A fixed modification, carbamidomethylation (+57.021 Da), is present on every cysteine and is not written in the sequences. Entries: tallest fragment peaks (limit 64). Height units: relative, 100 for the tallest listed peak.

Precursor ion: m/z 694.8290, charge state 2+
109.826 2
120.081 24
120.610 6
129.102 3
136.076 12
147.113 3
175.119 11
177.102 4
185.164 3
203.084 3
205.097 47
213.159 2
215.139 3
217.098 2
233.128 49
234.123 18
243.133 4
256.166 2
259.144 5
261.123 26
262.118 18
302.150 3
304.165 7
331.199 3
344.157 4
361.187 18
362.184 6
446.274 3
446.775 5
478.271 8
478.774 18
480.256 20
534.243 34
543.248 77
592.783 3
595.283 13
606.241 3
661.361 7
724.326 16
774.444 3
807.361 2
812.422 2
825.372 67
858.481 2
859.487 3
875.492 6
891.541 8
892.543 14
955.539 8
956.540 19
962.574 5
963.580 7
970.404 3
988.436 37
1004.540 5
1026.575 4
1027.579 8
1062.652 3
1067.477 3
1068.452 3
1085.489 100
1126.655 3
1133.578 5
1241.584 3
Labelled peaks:
m/z 1085.489: y9
m/z 543.248: y9(2+)
m/z 825.372: y7
m/z 233.128: PY-CO internal
m/z 205.097: b2
m/z 988.436: y8
m/z 534.243: y9-H2O(2+)
m/z 261.123: PY internal
m/z 120.081: Imm-F
m/z 480.256: y4
m/z 724.326: y6
m/z 595.283: y5
m/z 136.076: Imm-Y
m/z 175.119: y1
m/z 304.165: b3
m/z 177.102: a2
m/z 606.241: PYTED internal
m/z 1067.477: y9-H2O
m/z 592.783: y10(2+)
m/z 1241.584: y11
m/z 807.361: y7-H2O
Sequence: FGVPYTEDSFAR
Assignment confidence: 99%
Other possibilities: n/a
Modifications: none
Elemental formula: C64H89N15O20
Calculated mass: 1387.6408 Da
Matched intensity: 68%
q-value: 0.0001
Neutral mass: 1387.643 Da
Probable second peptide in the scan: AAIEETLSATLNR [z=2] - b3 256.166, y6 661.361, y7 774.444, y8 875.492, y9 1004.540, y10 1133.578

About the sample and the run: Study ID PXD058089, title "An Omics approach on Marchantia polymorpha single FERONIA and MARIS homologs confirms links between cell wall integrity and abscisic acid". The sample was prepared from Marchantia polymorpha. Experimental condition: run type: fraction series; material: thallus with rhizoids; pooled conditions: Tak-1, Tak-2, Mpfer-1, Mpmri-1; extract: strong cation exchange fractionation; fraction: SCX fraction 7. Protein cleavage by trypsin. Spectra from Q Exactive Plus, fragmentation method HCD.